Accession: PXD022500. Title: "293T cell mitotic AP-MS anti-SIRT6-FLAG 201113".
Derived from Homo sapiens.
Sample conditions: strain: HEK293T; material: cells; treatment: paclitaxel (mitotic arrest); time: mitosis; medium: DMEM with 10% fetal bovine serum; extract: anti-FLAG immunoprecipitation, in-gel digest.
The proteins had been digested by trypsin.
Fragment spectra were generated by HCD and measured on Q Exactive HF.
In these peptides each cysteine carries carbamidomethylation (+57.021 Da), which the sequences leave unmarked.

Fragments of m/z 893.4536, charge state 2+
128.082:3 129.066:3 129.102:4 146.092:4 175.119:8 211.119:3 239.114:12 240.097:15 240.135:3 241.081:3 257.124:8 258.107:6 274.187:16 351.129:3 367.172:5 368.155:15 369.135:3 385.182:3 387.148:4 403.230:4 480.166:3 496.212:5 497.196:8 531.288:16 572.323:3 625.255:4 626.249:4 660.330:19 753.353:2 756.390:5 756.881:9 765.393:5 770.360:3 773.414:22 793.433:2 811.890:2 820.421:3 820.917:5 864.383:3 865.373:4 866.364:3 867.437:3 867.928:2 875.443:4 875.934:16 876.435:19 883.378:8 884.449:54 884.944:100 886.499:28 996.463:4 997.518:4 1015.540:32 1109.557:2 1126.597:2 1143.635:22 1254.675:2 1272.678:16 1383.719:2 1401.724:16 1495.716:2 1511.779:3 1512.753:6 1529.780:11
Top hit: QQQEEKELLEQEVR [0.99]
Modifications: none | Calculated monoisotopic mass: 1784.8905 Da | Precursor mass error: +1.2 ppm | Cleavages seen: 12 of 13 | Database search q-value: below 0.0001 | Source protein: FYVE and coiled-coil domain-containing protein 1 (FYCO1, Q9BQS8) | Position in protein: 496-509 | Species: Homo sapiens | Measured neutral mass: 1784.893 Da | Order not fixed by the main ion series: none
Fragment assignments: 884.944 p-NH3++, 884.449 p-H2O++, 1015.540 y8, 886.499 y7, 1143.635 y9, 773.414 y6, 660.330 y5, 274.187 y2, 531.288 y4, 1272.678 y10, 1401.724 y11, 240.097 b2-NH3, 368.155 b3-NH3, 239.114 b2-H2O, 1529.780 y12, 756.881 y12-NH3++, 497.196 b4-NH3, 257.124 b2, 175.119 y1, 883.378 b7-NH3, 1512.753 y12-NH3, 258.107 QE internal, 496.212 b4-H2O, 820.917 y13-NH3++, 367.172 b3-H2O, 756.390 y6-NH3, 765.393 y12++, 625.255 b5-H2O, 996.463 b8-NH3, 387.148 QEE internal, 403.230 y3, 820.421 y13-H2O++, 572.323 y9++, 1511.779 y12-H2O, 385.182 b3, 753.353 b6-H2O, 1254.675 y10-H2O, 1109.557 b9-NH3, 1383.719 y11-H2O